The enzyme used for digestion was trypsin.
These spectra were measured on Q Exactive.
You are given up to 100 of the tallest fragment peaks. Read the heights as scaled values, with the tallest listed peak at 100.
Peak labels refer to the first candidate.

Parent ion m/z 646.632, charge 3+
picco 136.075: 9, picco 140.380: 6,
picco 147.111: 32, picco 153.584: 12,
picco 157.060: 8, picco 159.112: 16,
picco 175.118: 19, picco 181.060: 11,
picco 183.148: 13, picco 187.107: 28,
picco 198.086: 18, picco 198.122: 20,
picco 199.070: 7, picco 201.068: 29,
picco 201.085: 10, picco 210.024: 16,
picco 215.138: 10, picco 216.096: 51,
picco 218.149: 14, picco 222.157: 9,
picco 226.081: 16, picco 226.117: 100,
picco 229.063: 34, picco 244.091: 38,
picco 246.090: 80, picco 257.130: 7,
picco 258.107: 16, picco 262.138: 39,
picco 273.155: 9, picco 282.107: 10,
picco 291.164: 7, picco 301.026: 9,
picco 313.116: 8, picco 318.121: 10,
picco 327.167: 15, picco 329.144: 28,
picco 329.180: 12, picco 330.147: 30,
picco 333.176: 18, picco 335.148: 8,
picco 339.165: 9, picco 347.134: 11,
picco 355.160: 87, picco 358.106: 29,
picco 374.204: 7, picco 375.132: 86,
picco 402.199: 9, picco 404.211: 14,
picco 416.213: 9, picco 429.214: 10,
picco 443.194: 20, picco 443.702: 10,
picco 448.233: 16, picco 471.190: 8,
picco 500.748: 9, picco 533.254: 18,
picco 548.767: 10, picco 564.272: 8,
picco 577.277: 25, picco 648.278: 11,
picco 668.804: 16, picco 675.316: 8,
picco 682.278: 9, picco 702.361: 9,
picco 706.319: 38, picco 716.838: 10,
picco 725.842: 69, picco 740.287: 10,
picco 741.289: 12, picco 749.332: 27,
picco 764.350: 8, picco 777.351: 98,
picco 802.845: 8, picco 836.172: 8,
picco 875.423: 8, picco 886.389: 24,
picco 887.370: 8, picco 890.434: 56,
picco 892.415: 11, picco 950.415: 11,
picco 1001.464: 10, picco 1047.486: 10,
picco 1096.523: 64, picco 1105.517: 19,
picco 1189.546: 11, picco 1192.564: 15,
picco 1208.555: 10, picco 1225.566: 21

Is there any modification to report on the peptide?
The answer is no.

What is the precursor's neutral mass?
Subtract 1.00728 from the m/z and multiply the result by 3: 1936.874 Da.

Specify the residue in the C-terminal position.
It is lysine (K).

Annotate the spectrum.
y(1) at 147.111 | b(2)-NH3 at 229.063 | b(2) at 246.090 | int. AAD at 258.107 | y(2) at 262.138 | y(3) at 333.176 | a(3) at 347.134 | int. PQE at 355.160 | b(3)-NH3 at 358.106 | b(3) at 375.132 | y(4) at 404.211 | y(8)²⁺ at 443.702 | b(4)-NH3 at 471.190 | y(5) at 533.254 | y(10)²⁺ at 548.767 | int. PLHTD at 564.272 | y(6) at 648.278 | y(12)-NH3²⁺ at 668.804 | y(13)-H2O²⁺ at 716.838 | y(13)²⁺ at 725.842 | y(7) at 749.332 | y(8) at 886.389 | y(10) at 1096.523 | y(11)-NH3 at 1208.555 | y(11) at 1225.566

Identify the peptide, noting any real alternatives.
MNELPQEPLHTDEAADK
Confidence in the match: 99%

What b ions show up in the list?
b2 and b3.

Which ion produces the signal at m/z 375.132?
For m/z 375.132, the assignment is b(3): the first 3 residues (MNE), charge 1+.

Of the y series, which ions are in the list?
y1, y2, y3, y4, y5, y6, y7, y8, y10, y11 and y13.